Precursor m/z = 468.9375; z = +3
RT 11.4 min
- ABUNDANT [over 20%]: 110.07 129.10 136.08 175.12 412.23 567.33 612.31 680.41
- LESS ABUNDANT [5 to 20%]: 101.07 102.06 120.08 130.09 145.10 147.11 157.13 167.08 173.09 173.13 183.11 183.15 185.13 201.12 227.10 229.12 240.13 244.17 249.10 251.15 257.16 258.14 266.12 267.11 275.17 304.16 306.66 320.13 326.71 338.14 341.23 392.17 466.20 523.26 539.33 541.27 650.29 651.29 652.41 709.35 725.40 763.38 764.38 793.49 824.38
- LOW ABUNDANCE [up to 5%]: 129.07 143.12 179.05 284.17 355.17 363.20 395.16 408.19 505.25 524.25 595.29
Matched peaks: Imm-Q (101.07), Imm-E (102.06), Imm-H (110.07), y_1-H2O (129.10), y_1-NH3 (130.09), y_1 (147.11), a_2 (157.13), b_2 (185.13), int. PE (227.10), int. EH-H2O (249.10), y_2-H2O (257.16), y_2-NH3 (258.14), int. HQ (266.12), int. EH (267.11), y_2 (275.17), b_5 2+ (284.17), y_5 2+ (306.66), int. AEH-H2O (320.13), int. AEH (338.14), b_3 (341.23), y_6 2+ (363.20), y_3 (412.23), int. AEHQ (466.20), y_4-H2O (523.26), y_4-NH3 (524.25), a_5 (539.33), y_4 (541.27), b_5 (567.33), y_5-NH3 (595.29), y_5 (612.31), a_6 (652.41), b_6 (680.41), y_6 (725.40), b_7 (793.49)
ID: ALRPEILAEHQK (prob. 99%)
PTMs: none
Chemical formula: C62H105N19O18
Bonds covered: 9 of 11
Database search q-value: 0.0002
Protein match: Fructose-bisphosphate aldolase (FBA1, P14540)
Protein positions: 235-246
Cleavage: one end was not made by the enzyme
Order not fixed by the main ion series: A1-L2, P4-E5

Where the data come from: This one is from Saccharomyces cerevisiae. Sample conditions: material: affinity-purified protein complexes from cell lysate; medium: YPD rich medium; time: grown to OD600 1.0; extract: anti-FLAG or IgG bead affinity purification, on-bead trypsin digest. Proteins were digested with trypsin. Spectra from Q Exactive HF, fragmentation method HCD.